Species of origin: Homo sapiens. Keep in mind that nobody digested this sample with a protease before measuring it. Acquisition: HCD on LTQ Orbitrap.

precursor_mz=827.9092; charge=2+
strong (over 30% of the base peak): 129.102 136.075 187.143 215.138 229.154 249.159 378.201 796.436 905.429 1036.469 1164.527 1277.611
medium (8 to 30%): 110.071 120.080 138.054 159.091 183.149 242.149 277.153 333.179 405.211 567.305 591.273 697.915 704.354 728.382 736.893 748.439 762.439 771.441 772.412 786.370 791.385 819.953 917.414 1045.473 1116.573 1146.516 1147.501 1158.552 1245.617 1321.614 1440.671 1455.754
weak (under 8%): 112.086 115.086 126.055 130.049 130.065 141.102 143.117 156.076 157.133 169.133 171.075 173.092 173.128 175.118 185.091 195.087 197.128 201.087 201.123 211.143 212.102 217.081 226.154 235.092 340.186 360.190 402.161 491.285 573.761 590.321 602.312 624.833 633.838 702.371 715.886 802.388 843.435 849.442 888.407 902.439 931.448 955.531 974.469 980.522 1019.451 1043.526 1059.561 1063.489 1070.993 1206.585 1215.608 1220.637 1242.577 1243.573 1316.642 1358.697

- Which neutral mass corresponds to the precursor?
  It comes to 1653.804 Da, via (m/z − 1.00728) × 2.

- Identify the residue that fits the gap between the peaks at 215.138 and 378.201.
  The gap equals 163.063 and corresponds to tyrosine (Y), which has a residue mass of 163.063.

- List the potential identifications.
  {"TLYLQMNSLRAEDT": "99%"}

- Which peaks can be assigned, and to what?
  y2 at 235.092, y5 at 591.273, y6 at 704.354, y7 at 791.385, y8 at 905.429, y9 at 1036.469, y10 at 1164.527, y11 at 1277.611, y12 at 1440.671, b2 at 215.138, b3 at 378.201, b4 at 491.285, b10 at 1220.637, y2-H2O at 217.081, y8-NH3 at 888.407, y9-NH3 at 1019.451, y10-H2O at 1146.516, y10-NH3 at 1147.501, y10-H2O^2 at 573.761, b2-H2O at 197.128, b3-H2O at 360.190, b5-NH3 at 602.312, a2 at 187.143, AE-CO internal at 173.092, SL-CO internal at 173.128, AE internal at 201.087, SL internal at 201.123, LQ internal at 242.149, LY-CO internal at 249.159, LY internal at 277.153, YLQ internal at 405.211, immonium R-NH3 at 112.086, immonium Y at 136.075

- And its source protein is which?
  Immunoglobulin heavy variable 3-30-5 (IGHV3-30-5, P0DP03), residues 97 to 110 (not unique: other genes encoding it, 6).